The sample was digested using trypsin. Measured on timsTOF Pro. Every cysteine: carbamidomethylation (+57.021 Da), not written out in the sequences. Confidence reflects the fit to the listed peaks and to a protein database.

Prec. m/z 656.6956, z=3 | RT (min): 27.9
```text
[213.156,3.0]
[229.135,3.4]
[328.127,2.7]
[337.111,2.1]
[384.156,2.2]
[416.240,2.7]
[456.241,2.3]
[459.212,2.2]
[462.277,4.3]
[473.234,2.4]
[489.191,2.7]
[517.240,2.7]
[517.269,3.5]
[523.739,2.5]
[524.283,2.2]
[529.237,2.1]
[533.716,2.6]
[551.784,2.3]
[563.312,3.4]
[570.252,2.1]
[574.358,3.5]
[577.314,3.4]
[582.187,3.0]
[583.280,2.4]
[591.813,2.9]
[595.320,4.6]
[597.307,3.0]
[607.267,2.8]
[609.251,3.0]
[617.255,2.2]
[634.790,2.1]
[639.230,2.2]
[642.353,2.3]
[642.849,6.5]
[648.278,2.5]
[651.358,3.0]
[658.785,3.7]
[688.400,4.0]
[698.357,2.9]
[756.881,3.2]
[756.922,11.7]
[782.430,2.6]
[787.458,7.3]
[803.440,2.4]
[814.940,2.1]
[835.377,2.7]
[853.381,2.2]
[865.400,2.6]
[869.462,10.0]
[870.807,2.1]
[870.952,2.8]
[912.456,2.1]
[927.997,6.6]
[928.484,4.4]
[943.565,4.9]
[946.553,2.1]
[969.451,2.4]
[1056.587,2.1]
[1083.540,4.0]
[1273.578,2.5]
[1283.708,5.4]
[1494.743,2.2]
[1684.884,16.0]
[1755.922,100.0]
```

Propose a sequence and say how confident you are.
LVAGDTKPDQGVVNIGASVK (confidence 99%)

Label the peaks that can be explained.
  574.358 y6
  688.400 y7
  787.458 y8
  943.565 y10
  1283.708 y13
  642.353 y13^2
  756.922 y15^2
  1684.884 y17
  1755.922 y18
  927.997 y19^2
  213.156 b2
  456.241 b5
  782.430 b8
  869.462 y18-H2O^2

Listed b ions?
b2, b5 and b8.

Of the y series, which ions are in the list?
y6, y7, y8, y10, y13, y15, y17, y18 and y19.